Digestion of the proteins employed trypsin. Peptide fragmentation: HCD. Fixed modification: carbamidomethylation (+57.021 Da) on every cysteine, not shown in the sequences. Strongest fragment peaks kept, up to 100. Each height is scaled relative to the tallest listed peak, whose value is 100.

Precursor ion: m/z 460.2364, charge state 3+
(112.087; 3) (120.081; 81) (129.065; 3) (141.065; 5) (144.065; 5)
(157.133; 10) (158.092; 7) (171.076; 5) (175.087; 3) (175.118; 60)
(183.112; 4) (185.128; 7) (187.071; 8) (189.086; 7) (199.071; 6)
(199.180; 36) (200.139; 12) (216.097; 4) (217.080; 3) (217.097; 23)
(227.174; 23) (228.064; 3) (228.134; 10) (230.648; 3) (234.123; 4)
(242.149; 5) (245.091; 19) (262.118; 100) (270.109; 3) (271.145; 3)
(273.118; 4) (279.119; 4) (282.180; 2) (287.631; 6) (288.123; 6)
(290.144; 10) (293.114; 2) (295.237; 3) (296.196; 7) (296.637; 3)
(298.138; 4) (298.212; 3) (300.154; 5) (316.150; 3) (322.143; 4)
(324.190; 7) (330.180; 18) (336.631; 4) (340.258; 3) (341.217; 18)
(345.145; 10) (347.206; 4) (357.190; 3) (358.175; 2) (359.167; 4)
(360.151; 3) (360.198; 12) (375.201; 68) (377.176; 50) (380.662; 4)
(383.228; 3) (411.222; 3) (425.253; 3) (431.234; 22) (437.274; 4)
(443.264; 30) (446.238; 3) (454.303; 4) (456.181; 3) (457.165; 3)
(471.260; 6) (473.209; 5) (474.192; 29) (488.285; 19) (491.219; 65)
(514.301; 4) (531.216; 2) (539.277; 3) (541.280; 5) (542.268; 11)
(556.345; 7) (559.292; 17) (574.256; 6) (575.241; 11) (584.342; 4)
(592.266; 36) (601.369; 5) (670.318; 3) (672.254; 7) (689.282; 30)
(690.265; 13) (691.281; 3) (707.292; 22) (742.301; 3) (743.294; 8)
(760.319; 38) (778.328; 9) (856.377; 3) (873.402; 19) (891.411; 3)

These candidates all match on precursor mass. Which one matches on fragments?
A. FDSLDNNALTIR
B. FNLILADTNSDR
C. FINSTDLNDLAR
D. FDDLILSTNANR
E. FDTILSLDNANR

Choice B (FNLILADTNSDR). b and y ions matched in the spectrum: 1 for A, 14 for B, 2 for C, 3 for D and 2 for E.

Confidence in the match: 99%
Peak labels:
- 112.087: imm R-NH3
- 120.081: imm F
- 157.133: LA-CO internal
- 158.092: y1-NH3
- 175.118: y1
- 185.128: LA internal
- 187.071: AD internal
- 189.086: DT-CO internal
- 199.071: DT-H2O internal
- 199.180: LI-CO internal
- 200.139: NL-CO internal
- 216.097: TN internal
- 217.080: DT internal
- 227.174: LI internal
- 228.134: NL internal
- 234.123: a2
- 245.091: b2-NH3
- 262.118: b2
- 273.118: y2-NH3
- 287.631: y5-H2O²⁺
- 288.123: y5-NH3²⁺
- 290.144: y2
- 296.637: y5²⁺
- 298.212: ILA internal
- 300.154: LAD internal
- 340.258: LIL internal
- 341.217: NLI internal
- 345.145: y6-H2O²⁺
- 347.206: a3
- 357.190: b3-H2O
- 358.175: b3-NH3
- 359.167: y3-H2O
- 360.151: y3-NH3
- 375.201: b3
- 377.176: y3
- 380.662: y7-H2O²⁺
- 454.303: NLIL internal
- 471.260: b4-NH3
- 473.209: y4-H2O
- 474.192: y4-NH3
- 488.285: b4
- 491.219: y4
- 559.292: y10²⁺
- 574.256: y5-H2O
- 575.241: y5-NH3
- 584.342: b5-NH3
- 592.266: y5
- 601.369: b5
- 689.282: y6-H2O
- 690.265: y6-NH3
- 707.292: y6
- 760.319: y7-H2O
- 778.328: y7
- 873.402: y8-H2O
- 891.411: y8